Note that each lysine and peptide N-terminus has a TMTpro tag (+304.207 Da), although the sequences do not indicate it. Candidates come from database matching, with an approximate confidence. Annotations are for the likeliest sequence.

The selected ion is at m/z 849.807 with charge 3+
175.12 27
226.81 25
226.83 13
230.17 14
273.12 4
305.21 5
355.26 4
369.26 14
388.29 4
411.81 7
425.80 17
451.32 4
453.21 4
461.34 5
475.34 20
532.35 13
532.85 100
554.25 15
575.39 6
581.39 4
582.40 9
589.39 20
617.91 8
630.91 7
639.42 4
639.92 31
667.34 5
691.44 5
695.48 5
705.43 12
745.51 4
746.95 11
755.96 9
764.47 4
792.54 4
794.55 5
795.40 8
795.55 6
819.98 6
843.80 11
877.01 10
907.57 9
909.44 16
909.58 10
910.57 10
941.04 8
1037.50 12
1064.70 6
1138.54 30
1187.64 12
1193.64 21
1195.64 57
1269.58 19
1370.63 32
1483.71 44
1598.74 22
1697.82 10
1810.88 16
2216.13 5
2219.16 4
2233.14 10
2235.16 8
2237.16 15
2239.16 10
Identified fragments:
m/z 175.12: y1
m/z 453.21: y3
m/z 554.25: y4
m/z 667.34: y5
m/z 795.40: y6
m/z 909.44: y7
m/z 1037.50: y8
m/z 1138.54: y9
m/z 1269.58: y10
m/z 1370.63: y11
m/z 1483.71: y12
m/z 1598.74: y13
m/z 1697.82: y14
m/z 1810.88: y15
m/z 369.26: b1²⁺
m/z 425.80: b2²⁺
m/z 475.34: b3²⁺
m/z 1064.70: b4
m/z 532.85: b4²⁺
m/z 589.39: b5²⁺
m/z 639.92: b6²⁺
m/z 705.43: b7²⁺
m/z 755.96: b8²⁺
m/z 819.98: b9²⁺
m/z 877.01: b10²⁺
m/z 941.04: b11²⁺
m/z 273.12: y2-NH3
m/z 630.91: b6-H2O²⁺
m/z 746.95: b8-H2O²⁺
m/z 843.80: prec-H2O³⁺
m/z 305.21: intact tag
Possible peptides:
1. KLVDITMTQNQITYDR: 0.99
Theoretical neutral mass: 2546.4024 Da
Precursor neutral mass: 2546.399 Da
Order not fixed by the main ion series: Y14-D15

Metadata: Cleaved with trypsin. Tandem mass spectra were obtained on Orbitrap Fusion Lumos.